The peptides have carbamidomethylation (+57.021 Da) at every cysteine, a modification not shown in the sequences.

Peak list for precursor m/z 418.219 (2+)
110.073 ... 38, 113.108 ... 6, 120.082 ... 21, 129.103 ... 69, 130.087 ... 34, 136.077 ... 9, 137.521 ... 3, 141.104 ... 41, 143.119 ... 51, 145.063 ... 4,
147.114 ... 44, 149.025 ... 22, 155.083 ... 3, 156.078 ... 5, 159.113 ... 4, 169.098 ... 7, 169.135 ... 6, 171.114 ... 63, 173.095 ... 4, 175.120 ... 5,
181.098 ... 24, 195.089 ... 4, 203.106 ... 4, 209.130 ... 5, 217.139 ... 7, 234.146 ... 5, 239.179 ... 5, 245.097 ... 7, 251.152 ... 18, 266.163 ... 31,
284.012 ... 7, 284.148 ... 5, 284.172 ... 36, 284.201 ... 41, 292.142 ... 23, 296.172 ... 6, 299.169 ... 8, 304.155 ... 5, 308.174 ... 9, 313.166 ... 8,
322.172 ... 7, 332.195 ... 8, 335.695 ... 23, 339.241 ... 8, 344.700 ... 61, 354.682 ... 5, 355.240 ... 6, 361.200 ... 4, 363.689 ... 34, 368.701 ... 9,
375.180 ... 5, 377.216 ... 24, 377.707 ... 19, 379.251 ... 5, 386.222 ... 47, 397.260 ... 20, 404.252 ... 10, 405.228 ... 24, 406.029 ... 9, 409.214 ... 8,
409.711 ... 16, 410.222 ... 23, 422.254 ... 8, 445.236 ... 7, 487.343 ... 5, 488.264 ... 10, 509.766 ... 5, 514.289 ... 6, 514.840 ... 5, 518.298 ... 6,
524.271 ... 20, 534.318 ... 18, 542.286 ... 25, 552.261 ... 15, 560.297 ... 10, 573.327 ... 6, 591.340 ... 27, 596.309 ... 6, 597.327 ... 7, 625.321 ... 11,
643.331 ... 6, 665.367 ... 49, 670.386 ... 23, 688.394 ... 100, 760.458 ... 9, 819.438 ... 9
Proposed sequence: M[Oxidation]PGHIHK - 99%
Monoisotopic mass: 834.4170 Da
Backbone bonds with an ion: 6 of 6
Organism: Homo sapiens
Observed mass: 834.423 Da
Order taken from the database: none
Labelled peaks: 110.07 [imm H], 129.10 [y1-H2O], 130.09 [y1-NH3], 147.11 [y1], 181.10 [b2-CH4SO], 245.10 [b2], 266.16 [y2-H2O], 284.17 [y2], 292.14 [internal PGH], 296.17 [y5^2+], 308.17 [internal GHI], 344.70 [y6^2+], 375.18 [b4-CH4SO], 386.22 [precursor-CH4SO^2+], 397.26 [y3], 405.23 [internal PGHI], 409.21 [precursor-H2O^2+], 445.24 [internal GHIH], 488.26 [b5-CH4SO], 524.27 [a5], 534.32 [y4], 542.29 [internal PGHIH], 552.26 [b5], 591.34 [y5], 625.32 [b6-CH4SO], 688.39 [y6]

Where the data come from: Organism of origin: Homo sapiens. Ions fragmented via HCD.